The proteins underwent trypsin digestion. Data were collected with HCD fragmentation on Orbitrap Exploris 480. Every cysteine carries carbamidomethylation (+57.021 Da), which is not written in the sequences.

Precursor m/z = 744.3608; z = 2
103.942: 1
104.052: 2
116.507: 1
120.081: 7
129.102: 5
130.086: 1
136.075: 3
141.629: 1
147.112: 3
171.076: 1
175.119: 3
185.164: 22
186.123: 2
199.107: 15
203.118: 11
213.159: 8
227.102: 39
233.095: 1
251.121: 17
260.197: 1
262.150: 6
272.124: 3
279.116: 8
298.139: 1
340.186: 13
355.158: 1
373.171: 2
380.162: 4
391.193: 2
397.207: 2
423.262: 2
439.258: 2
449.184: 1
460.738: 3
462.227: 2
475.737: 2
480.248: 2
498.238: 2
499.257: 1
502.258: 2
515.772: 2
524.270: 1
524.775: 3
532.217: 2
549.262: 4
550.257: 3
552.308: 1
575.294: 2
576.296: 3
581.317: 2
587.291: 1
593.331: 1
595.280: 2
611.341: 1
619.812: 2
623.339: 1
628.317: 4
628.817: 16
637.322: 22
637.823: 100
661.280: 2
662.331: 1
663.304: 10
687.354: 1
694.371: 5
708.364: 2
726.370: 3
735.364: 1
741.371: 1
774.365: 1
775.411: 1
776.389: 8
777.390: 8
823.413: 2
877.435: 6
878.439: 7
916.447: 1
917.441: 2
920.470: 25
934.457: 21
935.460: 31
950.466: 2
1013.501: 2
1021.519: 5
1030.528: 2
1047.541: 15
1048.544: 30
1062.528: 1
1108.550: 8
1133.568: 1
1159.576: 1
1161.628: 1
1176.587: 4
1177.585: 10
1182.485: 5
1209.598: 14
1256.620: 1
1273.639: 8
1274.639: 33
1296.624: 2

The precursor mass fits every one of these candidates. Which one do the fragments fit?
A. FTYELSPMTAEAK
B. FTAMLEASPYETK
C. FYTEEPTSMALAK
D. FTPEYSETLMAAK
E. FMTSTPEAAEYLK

(E)
b and y ions matched: 1 for A, 2 for B, 2 for C, 2 for D and 13 for E.

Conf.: very strong
Peak identities:
* 104.052 = imm M
* 120.081 = imm F
* 129.102 = y1-H2O
* 130.086 = y1-NH3
* 136.075 = imm Y
* 147.112 = y1
* 251.121 = a2
* 260.197 = y2
* 279.116 = b2
* 380.162 = b3
* 423.262 = y3
* 449.184 = b4-H2O
* 460.738 = y8²⁺
* 502.258 = y9-H2O²⁺
* 623.339 = y5
* 694.371 = y6
* 823.413 = y7
* 920.470 = y8
* 1021.519 = y9
* 1108.550 = y10
* 1209.598 = y11
Probably co-isolated: VIPELGTLNSAESR (2+, m/z 743.40): y1 175.119, b2 213.159, y2 262.150, y3 391.193, b4 439.258, y4 462.227, y5 549.262, y6 663.304, y7 776.389, y8 877.435, y9 934.457, y10 1047.541, y11 1176.587, y12 1273.639